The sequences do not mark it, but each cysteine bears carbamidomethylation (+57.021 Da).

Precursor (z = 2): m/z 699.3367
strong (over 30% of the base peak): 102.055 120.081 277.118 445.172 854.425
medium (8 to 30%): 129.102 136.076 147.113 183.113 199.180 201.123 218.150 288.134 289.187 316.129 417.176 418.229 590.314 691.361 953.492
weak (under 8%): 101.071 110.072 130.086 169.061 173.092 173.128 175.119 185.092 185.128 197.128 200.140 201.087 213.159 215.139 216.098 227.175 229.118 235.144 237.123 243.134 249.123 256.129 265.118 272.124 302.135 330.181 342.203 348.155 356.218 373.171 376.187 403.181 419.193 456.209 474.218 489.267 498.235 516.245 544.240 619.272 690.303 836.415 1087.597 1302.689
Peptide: [-17.0265]-QGFEVYTTAEAAK (0.99)
PTMs: cyclisation to pyroglutamate on the N-terminus; Formula: C63H92N14O22; Monoisotopic mass: 1396.6511 Da; Precursor error: +5.6 ppm; Explained intensity: 84%; Cleavages seen: 11 of 12; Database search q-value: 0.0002; Protein: Ketol-acid reductoisomerase (NADP(+)) (ilvC, C7GFH3); Observed mass: 1396.659 Da
Assigned peaks: y1 at 147.113, y2 at 218.150, y3 at 289.187, y4 at 418.229, y5 at 489.267, y6 at 590.314, y7 at 691.361, y8 at 854.425, y9 at 953.492, b2 at 169.061, b3 at 316.129, b4 at 445.172, b5 at 544.240, y1-H2O at 129.102, y1-NH3 at 130.086, y2-H2O at 200.140, y2-NH3 at 201.123, y8-H2O at 836.415, a3 at 288.134, a4 at 417.176, a5 at 516.245, internal TA at 173.092, internal AE at 201.087, internal EV at 229.118, internal YT-CO at 237.123, internal FE-CO at 249.123, internal YT at 265.118, internal AEA at 272.124, internal FE at 277.118, internal TAE at 302.135, internal TAEA at 373.171, internal FEV at 376.187, internal TTAE at 403.181, Imm-Q at 101.071, Imm-E at 102.055, Imm-F at 120.081, Imm-Y at 136.076

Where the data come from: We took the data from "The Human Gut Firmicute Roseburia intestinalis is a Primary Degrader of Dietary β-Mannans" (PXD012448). The sample under study is from Roseburia intestinalis L1-82. Sample details: strain: L1-82; genome: PRJNA30005; medium: YCFA with 0.5% acetylated galactoglucomannan; time: mid-exponential phase. Proteins were proteolysed with trypsin. MS/MS on Q Exactive, fragmentation by HCD.